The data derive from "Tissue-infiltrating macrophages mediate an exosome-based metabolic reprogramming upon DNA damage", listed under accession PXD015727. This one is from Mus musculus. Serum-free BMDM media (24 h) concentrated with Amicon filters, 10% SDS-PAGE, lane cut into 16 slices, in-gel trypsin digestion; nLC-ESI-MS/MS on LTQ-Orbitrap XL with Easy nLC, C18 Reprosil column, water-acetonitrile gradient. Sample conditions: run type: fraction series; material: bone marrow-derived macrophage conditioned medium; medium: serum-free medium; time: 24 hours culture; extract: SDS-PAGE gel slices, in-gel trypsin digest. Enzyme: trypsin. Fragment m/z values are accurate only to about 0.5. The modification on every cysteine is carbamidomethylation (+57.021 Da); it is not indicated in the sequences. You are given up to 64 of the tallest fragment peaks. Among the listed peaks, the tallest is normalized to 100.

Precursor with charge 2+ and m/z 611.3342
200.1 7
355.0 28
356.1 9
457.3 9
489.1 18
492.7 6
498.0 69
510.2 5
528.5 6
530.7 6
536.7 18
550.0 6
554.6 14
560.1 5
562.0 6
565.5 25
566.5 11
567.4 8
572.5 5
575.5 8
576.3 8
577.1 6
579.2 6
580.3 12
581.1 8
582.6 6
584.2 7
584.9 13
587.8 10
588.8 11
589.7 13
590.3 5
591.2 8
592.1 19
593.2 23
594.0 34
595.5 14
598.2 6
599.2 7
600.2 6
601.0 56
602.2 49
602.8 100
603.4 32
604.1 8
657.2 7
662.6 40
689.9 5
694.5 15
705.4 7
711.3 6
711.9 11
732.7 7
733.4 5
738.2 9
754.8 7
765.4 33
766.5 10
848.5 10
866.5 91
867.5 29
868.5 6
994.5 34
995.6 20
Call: NIKTAENYLR (secure, 99%)
Modified residues: none
Molecular formula: C53H88N16O17
Share of listed intensity explained: 45%
Cleavages seen: 6 of 9
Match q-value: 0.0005
Residues whose order the peaks leave open: N7-R10
Annotated peaks:
a2	200.1
b4	457.3
y8++	498.0
b5-H2O	510.2
b5	528.5
y9++	554.6
y4	565.5
y4 iso1	566.5
prec-H2O++	602.8
b6	657.2
y5	694.5
y6	765.4
y6 iso1	766.5
y7-H2O	848.5
y7	866.5
y7 iso1	867.5
y8	994.5
y8 iso1	995.6